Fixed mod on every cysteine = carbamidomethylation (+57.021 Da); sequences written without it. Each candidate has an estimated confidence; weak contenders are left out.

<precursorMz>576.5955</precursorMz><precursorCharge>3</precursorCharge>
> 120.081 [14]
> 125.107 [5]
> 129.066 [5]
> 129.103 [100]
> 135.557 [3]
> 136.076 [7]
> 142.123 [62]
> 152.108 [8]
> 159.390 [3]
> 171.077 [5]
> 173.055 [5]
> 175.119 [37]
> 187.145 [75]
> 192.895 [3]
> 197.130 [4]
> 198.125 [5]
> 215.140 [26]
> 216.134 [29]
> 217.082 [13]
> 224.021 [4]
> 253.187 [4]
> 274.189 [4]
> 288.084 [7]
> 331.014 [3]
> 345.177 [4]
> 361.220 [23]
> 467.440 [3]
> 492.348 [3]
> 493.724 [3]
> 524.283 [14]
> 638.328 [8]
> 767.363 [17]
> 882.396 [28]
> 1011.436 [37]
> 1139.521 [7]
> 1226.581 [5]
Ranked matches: {"ITDGDSKEDENYSVR": "99%"}
Molecular formula: C70H110N20O31
Mass error: +0.0 ppm
Intensity explained: 61%
Bond coverage: 11 of 14
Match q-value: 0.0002
From protein: Extracellular matrix protein (SMACR_00234, A0A8S9A129)
Protein's organism: Sordaria macrospora
Measured neutral mass: 1726.765 Da
Order taken from the database: I1-T2, D3-D5
Peak labels:
* 187.145 = a(2)+
* 1011.436 = y(8)+
* 175.119 = y(1)+
* 216.134 = int. SK
* 882.396 = y(7)+
* 215.140 = b(2)+
* 361.220 = y(3)+
* 767.363 = y(6)+
* 524.283 = y(4)+
* 217.082 = int. TD
* 638.328 = y(5)+
* 136.076 = imm(Y)
* 1139.521 = y(9)+
* 288.084 = int. DGD
* 173.055 = int. DG
* 1226.581 = y(10)+
* 198.125 = int. SK-H2O
* 197.130 = b(2)-H2O+
* 345.177 = int. SKE
* 274.189 = y(2)+

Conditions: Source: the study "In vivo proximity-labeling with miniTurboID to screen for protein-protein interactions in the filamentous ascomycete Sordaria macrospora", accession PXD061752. The specimen is from Sordaria macrospora. Mycelium grown 3 days in BMM, biotin pulse; lysis, Strep-Tactin affinity capture of biotinylated proteins, SDS-PAGE, in-gel trypsin digestion, C18 StageTips; nanoLC C18 on Q Exactive HF, data-dependent top10 HCD; MaxQuant LFQ. The peptides come from proteins digested with trypsin. For these measurements the instrument was Q Exactive HF. Fragments with a clear isotope pattern were recalculated as singly charged ions.